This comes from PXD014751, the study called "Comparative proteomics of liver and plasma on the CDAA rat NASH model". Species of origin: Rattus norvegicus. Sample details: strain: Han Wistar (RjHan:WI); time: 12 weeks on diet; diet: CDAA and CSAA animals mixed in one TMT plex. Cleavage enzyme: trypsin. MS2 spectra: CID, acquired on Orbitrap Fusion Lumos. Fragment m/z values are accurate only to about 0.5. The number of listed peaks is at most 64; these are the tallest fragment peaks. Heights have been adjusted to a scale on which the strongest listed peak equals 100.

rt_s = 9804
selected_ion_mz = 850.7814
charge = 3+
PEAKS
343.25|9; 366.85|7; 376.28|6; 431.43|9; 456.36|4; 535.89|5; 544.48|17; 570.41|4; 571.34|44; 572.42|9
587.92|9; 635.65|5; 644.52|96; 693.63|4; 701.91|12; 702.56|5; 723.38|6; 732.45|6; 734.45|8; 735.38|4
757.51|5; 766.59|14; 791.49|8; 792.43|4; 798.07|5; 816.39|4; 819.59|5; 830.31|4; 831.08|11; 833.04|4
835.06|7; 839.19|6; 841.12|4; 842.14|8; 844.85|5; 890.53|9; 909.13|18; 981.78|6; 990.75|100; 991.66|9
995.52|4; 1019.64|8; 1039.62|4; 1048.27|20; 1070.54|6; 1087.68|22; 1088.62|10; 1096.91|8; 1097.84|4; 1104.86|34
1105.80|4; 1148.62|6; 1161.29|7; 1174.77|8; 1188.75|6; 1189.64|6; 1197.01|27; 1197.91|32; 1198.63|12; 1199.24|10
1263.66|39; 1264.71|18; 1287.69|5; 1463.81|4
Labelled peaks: 343.25 -> b1+, 366.85 -> y4++, 376.28 -> y1+, 431.43 -> y5++, 456.36 -> b2+, 544.48 -> y7++, 571.34 -> b3+, 572.42 -> b3+ isotope, 587.92 -> y8++, 644.52 -> y9++, 701.91 -> y10++, 723.38 -> b11-H2O++, 734.45 -> b4+, 735.38 -> b4+ isotope, 757.51 -> y11-H2O++, 766.59 -> y11++, 791.49 -> b5+, 792.43 -> b5+ isotope, 831.08 -> y12++, 890.53 -> b6+, 909.13 -> y14++, 990.75 -> y15++ or y6+, 1019.64 -> b7+, 1048.27 -> y16++, 1070.54 -> y7-NH3+, 1087.68 -> y7+, 1088.62 -> y7+ isotope, 1104.86 -> y17++, 1148.62 -> b8+, 1174.77 -> y8+, 1263.66 -> b9+, 1264.71 -> b9+ isotope, 1287.69 -> y9+, 1463.81 -> b11+
Interpretation: (tmt)-ILDYGVEEDLSPEEAERK(tmt)
Match probability: 0.99
Modifications: a TMT 6/10/11-plex tag on the N-terminus and a TMT 6/10/11-plex tag on K18; Elemental formula: C106[13C]8H182N24[15N]2O39; Calculated mass: 2549.3267 Da; Precursor mass error: -1.7 ppm; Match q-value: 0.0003; Taxon: Rattus norvegicus; Cleavage: one end was not made by the enzyme